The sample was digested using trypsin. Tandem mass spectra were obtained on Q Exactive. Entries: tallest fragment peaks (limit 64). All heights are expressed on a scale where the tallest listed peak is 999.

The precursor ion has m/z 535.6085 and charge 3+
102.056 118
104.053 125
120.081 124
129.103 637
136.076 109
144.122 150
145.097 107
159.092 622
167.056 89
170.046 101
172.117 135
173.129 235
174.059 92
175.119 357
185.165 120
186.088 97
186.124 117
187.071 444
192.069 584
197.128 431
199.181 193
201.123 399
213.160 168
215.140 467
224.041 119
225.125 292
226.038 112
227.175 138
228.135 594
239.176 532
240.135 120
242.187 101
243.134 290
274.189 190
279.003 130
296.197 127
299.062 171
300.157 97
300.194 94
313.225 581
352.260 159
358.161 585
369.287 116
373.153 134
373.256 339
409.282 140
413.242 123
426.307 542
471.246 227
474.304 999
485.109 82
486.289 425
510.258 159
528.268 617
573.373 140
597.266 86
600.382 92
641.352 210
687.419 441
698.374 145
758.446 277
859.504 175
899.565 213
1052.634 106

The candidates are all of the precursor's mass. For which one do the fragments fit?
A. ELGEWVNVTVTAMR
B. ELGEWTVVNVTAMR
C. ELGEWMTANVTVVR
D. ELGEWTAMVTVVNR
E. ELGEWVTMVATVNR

C; ELGEWMTANVTVVR.

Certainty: 99%
Fragment assignments:
102.056,a1
104.053,immonium M
159.092,immonium W
175.119,y1
215.140,a2
225.125,b2-H2O
243.134,b2
274.189,y2
300.157,b3
300.194,int(VTV)
373.153,int(GEW)
373.256,y3
474.304,y4
573.373,y5
597.266,b5-H2O
687.419,y6
758.446,y7
859.504,y8